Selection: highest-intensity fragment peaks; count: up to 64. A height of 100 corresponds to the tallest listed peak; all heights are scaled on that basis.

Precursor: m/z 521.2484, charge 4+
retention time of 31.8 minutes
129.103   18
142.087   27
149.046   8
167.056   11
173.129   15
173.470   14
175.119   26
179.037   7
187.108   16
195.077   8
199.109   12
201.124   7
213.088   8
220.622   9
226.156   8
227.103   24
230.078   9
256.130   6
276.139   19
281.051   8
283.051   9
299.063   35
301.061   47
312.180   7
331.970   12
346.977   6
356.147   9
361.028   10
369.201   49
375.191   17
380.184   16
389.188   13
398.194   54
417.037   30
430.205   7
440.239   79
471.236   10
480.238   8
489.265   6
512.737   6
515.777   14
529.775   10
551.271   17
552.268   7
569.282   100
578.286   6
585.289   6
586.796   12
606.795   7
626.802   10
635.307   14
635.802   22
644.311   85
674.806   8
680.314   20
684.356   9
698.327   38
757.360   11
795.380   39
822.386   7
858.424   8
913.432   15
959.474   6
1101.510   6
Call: K[Carboxymethyl]STPKEETVNDPEEAGHR
Est. probability: 70%
Alternative assignments: anything else [30%]
Explained peaks:
129.103   18 ?
142.087   27 ?
149.046   8 ?
167.056   11 ?
173.129   15 internal-TV-28
173.470   14 ?
175.119   26 y1
179.037   7 ?
187.108   16 ?
195.077   8 ?
199.109   12 internal-TP
201.124   7 internal-TV
213.088   8 internal-DP
220.622   9 y4(2+)
226.156   8 internal-PK
227.103   24 internal-PE
230.078   9 internal-ND
256.130   6 b2-18
276.139   19 y5-18(2+)
281.051   8 ?
283.051   9 ?
299.063   35 ?
301.061   47 ?
312.180   7 y2
331.970   12 ?
346.977   6 ?
356.147   9 internal-PEE
361.028   10 ?
369.201   49 y3
375.191   17 b3
380.184   16 ?
389.188   13 y7-18(2+)
398.194   54 y7(2+)
417.037   30 ?
430.205   7 ?
440.239   79 y4
471.236   10 b8-18(2+)
480.238   8 b8(2+)
489.265   6 ?
512.737   6 ?
515.777   14 ?
529.775   10 b9(2+)
551.271   17 y5-18
552.268   7 ?
569.282   100 y5
578.286   6 b10-17(2+)
585.289   6 internal-PKEET
586.796   12 b10(2+)
606.795   7 ?
626.802   10 ?
635.307   14 b11-18(2+)
635.802   22 b11-17(2+)
644.311   85 b11(2+)
674.806   8 ?
680.314   20 y6-18
684.356   9 internal-PKEETV
698.327   38 y6
757.360   11 b13(2+)
795.380   39 y7
822.386   7 ?
858.424   8 b7
913.432   15 ?
959.474   6 b8
1101.510   6 ?

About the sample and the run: The sample was prepared from Homo sapiens. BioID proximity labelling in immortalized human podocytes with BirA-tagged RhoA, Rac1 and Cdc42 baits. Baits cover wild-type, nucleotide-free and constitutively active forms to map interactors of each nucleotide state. Sample details: material: immortalized podocytes, streptavidin pulldown; treatment: BioID bait Cdc42; genotype: wild type. Proteins were subjected to digestion with trypsin. The peptides were measured on Orbitrap Fusion.